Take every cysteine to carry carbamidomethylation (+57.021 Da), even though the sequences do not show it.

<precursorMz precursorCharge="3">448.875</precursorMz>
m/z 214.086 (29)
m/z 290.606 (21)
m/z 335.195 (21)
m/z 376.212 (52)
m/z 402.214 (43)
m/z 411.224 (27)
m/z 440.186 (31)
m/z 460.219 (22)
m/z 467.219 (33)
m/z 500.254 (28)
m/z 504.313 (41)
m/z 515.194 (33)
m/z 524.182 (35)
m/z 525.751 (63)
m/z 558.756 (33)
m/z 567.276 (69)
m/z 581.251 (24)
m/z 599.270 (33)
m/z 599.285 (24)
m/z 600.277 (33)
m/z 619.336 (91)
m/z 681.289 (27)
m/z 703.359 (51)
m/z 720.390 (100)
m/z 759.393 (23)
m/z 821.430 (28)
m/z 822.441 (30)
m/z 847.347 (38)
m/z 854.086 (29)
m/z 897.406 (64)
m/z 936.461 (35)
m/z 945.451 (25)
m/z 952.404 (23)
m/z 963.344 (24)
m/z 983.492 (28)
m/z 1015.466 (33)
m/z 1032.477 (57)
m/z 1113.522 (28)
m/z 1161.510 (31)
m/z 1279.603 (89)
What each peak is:
376.212,y3
504.313,y4
619.336,y5
720.390,y6
821.430,y7
411.224,y7(2+)
936.461,y8
525.751,y9(2+)
599.270,y10(2+)
524.182,b4
703.359,y6-NH3
402.214,y7-H2O(2+)
460.219,y8-NH3(2+)
1032.477,y9-H2O
567.276,y10-CH4SO(2+)
Top hit: FM(+15.99)NDTTDKTQK (confident)
Modifications: oxidation on M2
Calculated mass: 1343.6027 Da
Explained intensity: 48%
Bond coverage: 8 of 10
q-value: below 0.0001
Precursor neutral mass: 1343.603 Da
Stretches of unproven order: T9-K11

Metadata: The sample originates from Chryseobacterium nematophagum. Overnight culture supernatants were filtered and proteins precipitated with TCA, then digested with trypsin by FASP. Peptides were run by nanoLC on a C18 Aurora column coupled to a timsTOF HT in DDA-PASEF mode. Protein digestion was performed with trypsin. Acquisition was done on timsTOF HT.